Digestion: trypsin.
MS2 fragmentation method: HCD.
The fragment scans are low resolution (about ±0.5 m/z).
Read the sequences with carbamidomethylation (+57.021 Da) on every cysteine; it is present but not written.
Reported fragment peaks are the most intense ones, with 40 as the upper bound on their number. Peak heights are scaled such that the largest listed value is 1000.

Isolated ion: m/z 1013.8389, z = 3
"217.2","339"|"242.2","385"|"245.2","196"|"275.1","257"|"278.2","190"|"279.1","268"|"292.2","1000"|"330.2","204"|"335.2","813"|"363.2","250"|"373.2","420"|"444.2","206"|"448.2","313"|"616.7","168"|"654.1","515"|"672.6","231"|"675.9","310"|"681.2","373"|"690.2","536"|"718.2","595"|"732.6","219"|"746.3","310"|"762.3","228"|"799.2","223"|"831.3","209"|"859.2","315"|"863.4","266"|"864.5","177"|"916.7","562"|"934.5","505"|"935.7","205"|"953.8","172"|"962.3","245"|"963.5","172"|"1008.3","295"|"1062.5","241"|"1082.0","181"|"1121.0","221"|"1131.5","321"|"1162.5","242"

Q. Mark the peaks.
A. 278.2 is y2, 335.2 is y3, 448.2 is y4, 762.3 is y7, 863.4 is y8, 934.5 is y9, 1121.0 is y20^2, 292.2 is b2, 363.2 is b3, 962.3 is b9, 1162.5 is b11, 690.2 is b13^2, 746.3 is b14^2, 275.1 is b2-17, 864.5 is y8 iso1

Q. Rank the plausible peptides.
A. YQAGGANHYSISELLKPFEATSNLIGMK, 90%

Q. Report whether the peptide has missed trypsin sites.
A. No site was missed.

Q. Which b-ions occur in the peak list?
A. b2, b3, b9, b11, b13 and b14.

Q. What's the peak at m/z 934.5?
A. The signal at m/z 934.5 is annotated y9: the last 9 residues (ATSNLIGMK), charge 1+.